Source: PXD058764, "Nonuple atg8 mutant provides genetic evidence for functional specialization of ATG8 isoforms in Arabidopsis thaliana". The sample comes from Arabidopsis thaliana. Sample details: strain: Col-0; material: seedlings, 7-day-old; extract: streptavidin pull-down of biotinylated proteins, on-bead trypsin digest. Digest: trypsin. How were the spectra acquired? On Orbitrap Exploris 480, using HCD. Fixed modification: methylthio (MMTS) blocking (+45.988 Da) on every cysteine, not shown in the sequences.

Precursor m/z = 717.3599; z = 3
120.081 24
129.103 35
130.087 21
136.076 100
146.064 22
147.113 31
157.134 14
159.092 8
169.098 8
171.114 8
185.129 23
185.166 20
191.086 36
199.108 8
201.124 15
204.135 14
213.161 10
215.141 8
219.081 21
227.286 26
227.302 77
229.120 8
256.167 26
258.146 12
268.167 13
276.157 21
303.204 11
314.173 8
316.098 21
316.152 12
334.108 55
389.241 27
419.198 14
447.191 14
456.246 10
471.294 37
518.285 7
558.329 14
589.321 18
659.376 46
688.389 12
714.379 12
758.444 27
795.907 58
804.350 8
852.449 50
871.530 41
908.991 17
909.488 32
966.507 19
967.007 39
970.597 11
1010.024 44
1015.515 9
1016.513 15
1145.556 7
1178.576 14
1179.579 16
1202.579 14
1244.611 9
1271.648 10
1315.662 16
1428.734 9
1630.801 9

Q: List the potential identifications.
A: MSDLIYRPEEEVVAELEK
Posterior probability: 99%

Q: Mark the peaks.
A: {"147.113": "y_1", "276.157": "y_2", "389.241": "y_3", "518.285": "y_4", "589.321": "y_5", "688.389": "y_6", "1271.648": "y_11", "714.379": "y_12^2+", "795.907": "y_13^2+", "852.449": "y_14^2+", "908.991": "y_15^2+", "966.507": "y_16^2+", "1010.024": "y_17^2+", "219.081": "b_2", "334.108": "b_3", "447.191": "b_4", "129.103": "y_1-H2O", "130.087": "y_1-NH3", "258.146": "y_2-H2O", "316.098": "b_3-H2O", "191.086": "a_2", "419.198": "a_4", "171.114": "int. VA", "201.124": "int. DL-CO", "229.120": "int. DL", "314.173": "int. AEL", "316.152": "int. SDL", "136.076": "imm(Y)", "909.488": "y_15^2+ 13C", "967.007": "y_16^2+ 13C"}

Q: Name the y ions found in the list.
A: y1, y2, y3, y4, y5, y6, y11, y12, y13, y14, y15, y16 and y17.

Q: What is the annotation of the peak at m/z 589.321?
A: The ion y_5 accounts for m/z 589.321: the last 5 residues (AELEK), charge 1+.